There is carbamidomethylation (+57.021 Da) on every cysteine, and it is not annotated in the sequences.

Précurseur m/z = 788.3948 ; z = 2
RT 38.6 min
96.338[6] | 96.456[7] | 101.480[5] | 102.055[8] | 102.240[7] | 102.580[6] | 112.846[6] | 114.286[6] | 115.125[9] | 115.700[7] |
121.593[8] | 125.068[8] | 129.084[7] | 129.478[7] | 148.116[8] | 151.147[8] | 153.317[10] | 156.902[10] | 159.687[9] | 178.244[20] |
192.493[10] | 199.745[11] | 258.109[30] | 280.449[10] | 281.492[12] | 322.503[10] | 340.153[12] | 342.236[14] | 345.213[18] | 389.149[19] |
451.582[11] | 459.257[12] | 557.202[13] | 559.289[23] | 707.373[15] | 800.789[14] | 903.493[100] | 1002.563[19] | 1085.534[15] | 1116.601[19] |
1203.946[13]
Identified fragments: 345.21 (y3 +PTK), 459.26 (y4 +N), 707.37 (y6 +TF), 903.49 (y8 +PV), 1002.56 (y9 +V), 1116.60 (y10 +N), 258.11 (b3 +AGE), 389.15 (b4 +M), 557.20 (b6-NH3), 559.29 (int(PVTFN)), 102.06 (E immonium)
Leading candidate: AGEMANVPVTFNPTK
Estimated confidence: secure, 99%
Mods: none
Molecular formula: C69H110N18O22S
Theoretical neutral mass: 1574.7763 Da
Precursor mass error: -0.8 ppm
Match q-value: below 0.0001
Observed mass: 1574.775 Da

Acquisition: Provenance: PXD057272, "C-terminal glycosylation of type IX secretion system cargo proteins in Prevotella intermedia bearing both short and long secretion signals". Sample from Prevotella intermedia ATCC 25611 = DSM 20706. Sample details: strain: ATCC 25611; medium: brain-heart infusion and tryptic soy broth with hemin, vitamin K and cysteine; time: 24 h growth. Protein cleavage by trypsin. The peptides were measured on Orbitrap Fusion Lumos.